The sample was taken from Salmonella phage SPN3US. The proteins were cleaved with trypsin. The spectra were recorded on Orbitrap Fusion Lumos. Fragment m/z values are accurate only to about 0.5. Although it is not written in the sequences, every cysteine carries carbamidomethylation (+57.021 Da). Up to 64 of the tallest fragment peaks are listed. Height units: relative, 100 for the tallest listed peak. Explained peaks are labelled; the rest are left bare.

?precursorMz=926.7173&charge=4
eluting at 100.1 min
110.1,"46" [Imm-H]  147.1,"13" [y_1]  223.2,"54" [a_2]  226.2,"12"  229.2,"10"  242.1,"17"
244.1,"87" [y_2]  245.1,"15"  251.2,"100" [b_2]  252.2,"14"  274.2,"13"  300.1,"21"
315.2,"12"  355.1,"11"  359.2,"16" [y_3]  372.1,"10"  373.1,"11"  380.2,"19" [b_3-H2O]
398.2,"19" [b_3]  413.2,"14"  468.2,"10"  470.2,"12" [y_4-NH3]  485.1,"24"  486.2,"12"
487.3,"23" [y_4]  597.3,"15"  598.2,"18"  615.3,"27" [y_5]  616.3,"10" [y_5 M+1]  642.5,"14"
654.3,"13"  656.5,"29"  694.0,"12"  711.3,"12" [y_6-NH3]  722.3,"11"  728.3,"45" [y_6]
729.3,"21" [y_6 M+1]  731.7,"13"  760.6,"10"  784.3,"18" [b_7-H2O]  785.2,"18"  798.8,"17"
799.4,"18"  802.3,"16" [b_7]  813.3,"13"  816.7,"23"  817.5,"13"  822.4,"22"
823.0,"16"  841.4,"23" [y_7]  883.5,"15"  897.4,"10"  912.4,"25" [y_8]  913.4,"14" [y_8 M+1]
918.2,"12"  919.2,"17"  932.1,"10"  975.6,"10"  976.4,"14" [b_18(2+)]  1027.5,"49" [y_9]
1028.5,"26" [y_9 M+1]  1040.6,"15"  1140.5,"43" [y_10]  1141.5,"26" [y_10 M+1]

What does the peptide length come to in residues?
Its length is 34 residues.

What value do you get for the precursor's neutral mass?
(m/z − 1.00728) × 4 = 3702.840 Da.

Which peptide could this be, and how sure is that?
HLFTSESVSEGHPDKIADQISDAVLDAILQQDPK
Confidence: 0.99

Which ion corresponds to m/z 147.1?
The signal at m/z 147.1 is annotated y_1: the last residue (K), charge 1+.